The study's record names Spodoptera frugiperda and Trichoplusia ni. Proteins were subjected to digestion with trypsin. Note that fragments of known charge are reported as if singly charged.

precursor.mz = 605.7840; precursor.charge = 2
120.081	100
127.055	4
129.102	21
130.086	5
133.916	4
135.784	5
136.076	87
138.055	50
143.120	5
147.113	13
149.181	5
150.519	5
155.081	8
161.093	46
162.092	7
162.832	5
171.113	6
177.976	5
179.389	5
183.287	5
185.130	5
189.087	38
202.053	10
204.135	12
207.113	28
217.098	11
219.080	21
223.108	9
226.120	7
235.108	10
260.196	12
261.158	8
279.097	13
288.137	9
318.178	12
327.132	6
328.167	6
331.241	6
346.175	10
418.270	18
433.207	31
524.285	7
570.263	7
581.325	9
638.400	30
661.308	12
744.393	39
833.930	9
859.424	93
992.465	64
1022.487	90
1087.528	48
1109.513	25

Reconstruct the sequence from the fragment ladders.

Precursor m/z 605.7840 at 2+ works out to 1209.553 Da neutral mass.

y ladder from the C-terminus, baseline water + proton = 19.018:
y1 147.113: +128.095 = K
y2 260.196: +113.083 = L/I
y4 418.270: +158.074 = a gap, perhaps A + S, or G + T
y5 581.325: +163.055 = Y
y6 744.393: +163.068 = Y
y7 859.424: +115.031 = D
y8 1022.487: +163.063 = Y
y9 1109.513: +87.026 = S
Last y ion to whole peptide (MH+): 101.05 = T

Result: TSYDYY[158.074 Da]LK, incomplete where a mass is shown. Each L may be isoleucine.

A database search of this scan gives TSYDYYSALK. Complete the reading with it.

SA accounts for the 158.074 gap (calc. 158.069).
Calculated mass 1209.555 Da; observed 1209.553 Da.

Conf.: firm, 99%
Peak annotations:
y1	147.113
y2	260.196
y4	418.270
y5	581.325
y6	744.393
y7	859.424
y8	1022.487
y9	1109.513
b2	189.087
y1-H2O	129.102
y1-NH3	130.086
a2	161.093
internal AL	185.130
internal YD	279.097
internal YY	327.132
Y immonium	136.076